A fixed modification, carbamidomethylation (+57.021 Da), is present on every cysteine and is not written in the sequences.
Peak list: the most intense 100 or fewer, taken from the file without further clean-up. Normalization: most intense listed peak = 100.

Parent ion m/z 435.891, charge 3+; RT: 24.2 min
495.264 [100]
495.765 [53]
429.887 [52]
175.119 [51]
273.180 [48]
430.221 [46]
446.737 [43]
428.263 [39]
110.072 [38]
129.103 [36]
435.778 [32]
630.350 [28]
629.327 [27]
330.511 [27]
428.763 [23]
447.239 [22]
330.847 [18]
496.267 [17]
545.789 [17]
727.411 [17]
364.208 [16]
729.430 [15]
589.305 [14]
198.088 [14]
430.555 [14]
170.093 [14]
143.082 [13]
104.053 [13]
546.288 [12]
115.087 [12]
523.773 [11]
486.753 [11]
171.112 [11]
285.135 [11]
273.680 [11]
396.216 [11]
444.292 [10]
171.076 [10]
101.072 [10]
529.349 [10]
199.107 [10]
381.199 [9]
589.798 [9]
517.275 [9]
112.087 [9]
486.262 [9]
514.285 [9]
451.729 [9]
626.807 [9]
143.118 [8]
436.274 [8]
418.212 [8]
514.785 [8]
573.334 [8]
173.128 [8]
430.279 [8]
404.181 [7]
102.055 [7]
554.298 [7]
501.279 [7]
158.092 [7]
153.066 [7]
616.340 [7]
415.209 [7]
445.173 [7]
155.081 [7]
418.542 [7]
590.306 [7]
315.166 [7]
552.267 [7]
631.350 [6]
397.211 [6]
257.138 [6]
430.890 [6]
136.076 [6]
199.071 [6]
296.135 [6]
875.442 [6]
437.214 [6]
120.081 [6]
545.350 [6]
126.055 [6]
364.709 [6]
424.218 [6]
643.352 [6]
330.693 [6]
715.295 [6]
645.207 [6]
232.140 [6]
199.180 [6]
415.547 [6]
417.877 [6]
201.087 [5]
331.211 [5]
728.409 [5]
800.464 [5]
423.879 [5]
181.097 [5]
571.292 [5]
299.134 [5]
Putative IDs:
#1 QSTPTMDLTRR (0.99)
Chemical formula: C52H92N18O19S
Cleavages seen: 8 of 10
Species: Frankia alni
Order taken from the database: L8-R10
Interpreted peaks:
a1: 101.07
imm(M): 104.05
imm(R-NH3): 112.09
y1-NH3: 158.09
y1: 175.12
b2-H2O: 198.09
b2-NH3: 199.07
y4²⁺: 273.18
y4²⁺ isotope: 273.68
b3-H2O: 299.13
y8³⁺: 330.51
y5²⁺: 330.69
y8³⁺ isotope: 330.85
y6²⁺: 396.22
precursor-H2O³⁺: 429.89
precursor-H2O³⁺ isotope: 430.22
precursor-H2O³⁺ 2nd isotope: 430.56
precursor-H2O³⁺ 3rd isotope: 430.89
int. PTMD: 445.17
y7²⁺: 446.74
y7²⁺ isotope: 447.24
y8-H2O²⁺: 486.26
y8-NH3²⁺: 486.75
y8²⁺: 495.26
y8²⁺ isotope: 495.77
y8²⁺ 2nd isotope: 496.27
y4: 545.35
y9²⁺: 545.79
y9²⁺ isotope: 546.29
y10²⁺: 589.31
y5-NH3: 643.35
y7-NH3: 875.44
Probable co-eluting peptide: GTHFHPGELVGR (3+, m/z 436.23): y2 232.14, b3 296.14, y3 331.21, y4 444.29, y5 573.33, y7 727.41

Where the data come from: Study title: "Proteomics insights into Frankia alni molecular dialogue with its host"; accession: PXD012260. The sample analysed here came from Frankia alni ACN14a. Sample details: strain: ACN14a. Protein digestion was performed with trypsin. Run on Q Exactive.